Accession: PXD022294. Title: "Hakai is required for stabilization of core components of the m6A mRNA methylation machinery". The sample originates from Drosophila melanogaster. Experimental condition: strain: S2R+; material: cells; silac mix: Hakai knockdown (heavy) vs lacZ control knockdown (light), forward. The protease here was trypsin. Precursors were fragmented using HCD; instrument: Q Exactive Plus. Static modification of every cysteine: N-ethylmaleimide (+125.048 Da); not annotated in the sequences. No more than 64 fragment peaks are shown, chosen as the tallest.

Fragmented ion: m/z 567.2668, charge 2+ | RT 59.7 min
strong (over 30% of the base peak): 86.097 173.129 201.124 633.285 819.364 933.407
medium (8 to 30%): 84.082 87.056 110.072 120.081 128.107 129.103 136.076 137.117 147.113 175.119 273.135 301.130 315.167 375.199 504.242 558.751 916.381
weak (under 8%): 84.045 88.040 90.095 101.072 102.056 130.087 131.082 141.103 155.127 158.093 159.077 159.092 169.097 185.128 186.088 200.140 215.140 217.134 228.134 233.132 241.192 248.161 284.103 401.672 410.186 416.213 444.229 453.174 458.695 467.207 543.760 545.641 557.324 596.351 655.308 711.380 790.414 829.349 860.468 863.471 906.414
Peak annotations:
173.129,a2
86.097,imm L/I
933.407,y7
633.285,y5
819.364,y6
201.124,b2
87.056,imm N
504.242,y4
558.751,parent-NH3++
273.135,int(NW-CO)
315.167,b3
916.381,y7-NH3
175.119,y1
375.199,y3
301.130,int(NW)
102.056,imm E
84.045,imm E-H2O
458.695,y7-NH3++
200.140,int(LN-CO)
158.093,y1-NH3
467.207,y7++
228.134,int(LN)
410.186,y6++
159.092,imm W
401.672,y6-NH3++
Proposed sequence: SLNWEEAER
Confidence: 0.99
PTMs: none; Elemental formula: C48H72N14O18; Error: +3.7 ppm; Intensity explained: 65%; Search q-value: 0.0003; Species: Drosophila melanogaster; Stretches of unproven order: S1-L2, A7-E8